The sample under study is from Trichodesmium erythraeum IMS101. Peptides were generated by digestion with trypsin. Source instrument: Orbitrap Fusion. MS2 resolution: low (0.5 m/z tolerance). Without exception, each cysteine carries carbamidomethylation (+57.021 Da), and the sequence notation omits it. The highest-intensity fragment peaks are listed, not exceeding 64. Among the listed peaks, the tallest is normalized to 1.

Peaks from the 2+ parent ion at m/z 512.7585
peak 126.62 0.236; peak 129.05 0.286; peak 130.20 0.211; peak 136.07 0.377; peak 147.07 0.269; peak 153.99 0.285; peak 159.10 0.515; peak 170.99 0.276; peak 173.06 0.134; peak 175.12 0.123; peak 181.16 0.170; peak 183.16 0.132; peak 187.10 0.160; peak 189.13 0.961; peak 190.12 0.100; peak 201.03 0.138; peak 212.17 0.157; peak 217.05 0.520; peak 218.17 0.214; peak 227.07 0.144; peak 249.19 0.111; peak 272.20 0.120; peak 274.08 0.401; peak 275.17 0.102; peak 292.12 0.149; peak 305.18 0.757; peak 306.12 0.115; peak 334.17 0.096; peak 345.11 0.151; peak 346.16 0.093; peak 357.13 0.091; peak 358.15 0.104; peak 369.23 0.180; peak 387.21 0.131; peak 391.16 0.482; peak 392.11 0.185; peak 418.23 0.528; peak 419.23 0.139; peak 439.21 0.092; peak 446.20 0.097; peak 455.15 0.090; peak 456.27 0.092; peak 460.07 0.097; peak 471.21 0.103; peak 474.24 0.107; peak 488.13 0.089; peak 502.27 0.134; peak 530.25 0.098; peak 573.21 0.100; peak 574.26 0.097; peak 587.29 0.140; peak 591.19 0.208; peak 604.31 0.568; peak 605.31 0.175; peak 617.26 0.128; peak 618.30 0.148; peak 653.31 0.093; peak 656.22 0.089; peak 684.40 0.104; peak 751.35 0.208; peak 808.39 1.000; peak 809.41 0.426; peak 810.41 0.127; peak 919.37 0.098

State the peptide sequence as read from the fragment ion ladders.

Precursor record: m/z 512.7585 | charge 2+ | neutral mass 1023.502 Da.

For the y series, read from the C-terminus and start from water plus a proton (19.018):
y1 147.07: +128.05 = K/Q
y2 218.17: +71.10 = A
y3 305.18: +87.01 = S
y4 418.23: +113.05 = L/I
y5 604.31: +186.08 = W
y6 751.35: +147.04 = F
y7 808.39: +57.04 = G
Gap between the last y ion and the whole peptide (MH+): 216.12 = a gap (could be D + T, or E + S, in either order)

b ions: N-terminus first, starting mass one proton (1.007):
b2 217.05: +216.04 = a gap (could be D + T, or E + S, in either order)
b3 274.08: +57.03 = G

These singly charged ions give only part of the sequence: {216.04}GFWLSA(K/Q). Any L could be I.

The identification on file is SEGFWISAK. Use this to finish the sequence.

SE accounts for the 216.04 gap (calc. 216.075).
Peptide mass: 1023.503 Da (calculated).

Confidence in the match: firm, 99%
Ion assignments:
y7	808.39
a2	189.13
y3	305.18
y5	604.31
y4	418.23
b2	217.05
imm. W	159.10
y7 isotope	809.41
b3	274.08
y1-H2O	129.05
y1	147.07
y2	218.17
y6	751.35
y5 isotope	605.31
y5-NH3	587.29
y4 isotope	419.23